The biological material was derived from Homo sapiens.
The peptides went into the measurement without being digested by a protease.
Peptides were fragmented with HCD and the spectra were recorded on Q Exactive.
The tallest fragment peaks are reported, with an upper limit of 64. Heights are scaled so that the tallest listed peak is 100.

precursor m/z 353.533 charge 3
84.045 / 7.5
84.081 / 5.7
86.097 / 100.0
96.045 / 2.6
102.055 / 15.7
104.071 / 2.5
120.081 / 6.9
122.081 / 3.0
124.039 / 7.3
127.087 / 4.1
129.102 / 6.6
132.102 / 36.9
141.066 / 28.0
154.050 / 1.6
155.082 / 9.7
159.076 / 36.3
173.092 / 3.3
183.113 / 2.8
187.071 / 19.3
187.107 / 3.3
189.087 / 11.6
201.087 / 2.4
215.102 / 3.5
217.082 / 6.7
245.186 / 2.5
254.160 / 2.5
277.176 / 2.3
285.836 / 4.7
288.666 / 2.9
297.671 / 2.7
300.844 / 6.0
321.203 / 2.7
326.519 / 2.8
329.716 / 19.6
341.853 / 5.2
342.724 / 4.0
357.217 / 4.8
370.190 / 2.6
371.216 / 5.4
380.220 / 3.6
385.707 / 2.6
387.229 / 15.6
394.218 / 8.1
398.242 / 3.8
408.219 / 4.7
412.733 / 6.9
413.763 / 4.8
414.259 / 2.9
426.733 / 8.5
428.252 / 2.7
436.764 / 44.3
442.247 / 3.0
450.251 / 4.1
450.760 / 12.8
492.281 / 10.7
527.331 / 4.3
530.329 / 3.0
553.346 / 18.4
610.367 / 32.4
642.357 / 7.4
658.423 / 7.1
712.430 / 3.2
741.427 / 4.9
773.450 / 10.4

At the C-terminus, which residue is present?
Leucine or isoleucine, i.e. L/I.

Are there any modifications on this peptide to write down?
No, there is none to report.

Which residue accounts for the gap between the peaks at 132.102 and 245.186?
Subtraction gives 113.084, which matches the residue mass of leucine or isoleucine (L/I) (113.084).

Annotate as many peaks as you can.
132.102 y1 | 245.186 y2 | 530.329 y4 | 658.423 y5 | 329.716 y5^2 | 773.450 y6 | 387.229 y6^2 | 436.764 y7^2 | 187.071 b2 | 321.203 y5-NH3^2 | 428.252 y7-NH3^2 | 492.281 y8-H2O^2 | 159.076 a2 | 187.107 int. VD-CO | 215.102 int. VD | 527.331 int. KREL | 84.045 imm E-H2O | 84.081 imm K-NH3 | 86.097 imm L/I | 102.055 imm E

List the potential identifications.
1) GEVDKRELI | 99%

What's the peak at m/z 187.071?
m/z 187.071 is identified as b2, representing the first 2 residues (GE), charge 1+.

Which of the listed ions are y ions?
y1, y2, y4, y5, y6 and y7.

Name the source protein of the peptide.
Activating signal cointegrator 1 complex subunit 3 (ASCC3, Q8N3C0), residues 2120 to 2128.